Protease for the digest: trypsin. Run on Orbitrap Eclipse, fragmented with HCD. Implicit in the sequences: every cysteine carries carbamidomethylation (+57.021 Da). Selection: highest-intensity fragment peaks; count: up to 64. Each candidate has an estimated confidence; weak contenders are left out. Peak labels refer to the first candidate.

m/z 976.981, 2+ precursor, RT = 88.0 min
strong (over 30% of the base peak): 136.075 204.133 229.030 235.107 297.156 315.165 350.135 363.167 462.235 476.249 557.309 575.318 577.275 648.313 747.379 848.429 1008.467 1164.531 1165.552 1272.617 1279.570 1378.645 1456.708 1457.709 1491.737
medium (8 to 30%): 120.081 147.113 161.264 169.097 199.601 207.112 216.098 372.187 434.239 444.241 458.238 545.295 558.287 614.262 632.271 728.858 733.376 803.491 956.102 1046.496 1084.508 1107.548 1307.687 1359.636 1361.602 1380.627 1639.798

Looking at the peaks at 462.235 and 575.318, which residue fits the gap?
They sit 113.083 apart, and that matches leucine or isoleucine (L/I) (residue mass 113.084).

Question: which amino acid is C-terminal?
The residue is lysine (K).

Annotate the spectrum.
147.113 [y_1], 204.133 [y_2], 577.275 [y_5], 648.313 [y_6], 747.379 [y_7], 848.429 [y_8], 1008.467 [y_9], 1107.548 [y_10], 1164.531 [y_11], 1279.570 [y_12], 1378.645 [y_13], 1491.737 [y_14], 315.165 [b_3], 462.235 [b_4], 575.318 [b_5], 1361.602 [y_13-NH3], 169.097 [b_2-H2O], 297.156 [b_3-H2O], 557.309 [b_5-H2O], 558.287 [b_5-NH3], 1359.636 [b_13-NH3], 434.239 [a_4], 216.098 [SQ internal], 363.167 [SQF internal], 476.249 [SQFL internal], 120.081 [imm. F]

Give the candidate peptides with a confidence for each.
VSQFLVDGVCTVANCVGK
Chance of being right: 0.99
Other contenders: none found

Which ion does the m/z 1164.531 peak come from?
m/z 1164.531, ion y_11, the last 11 residues (GVCTVANCVGK), charge 1+.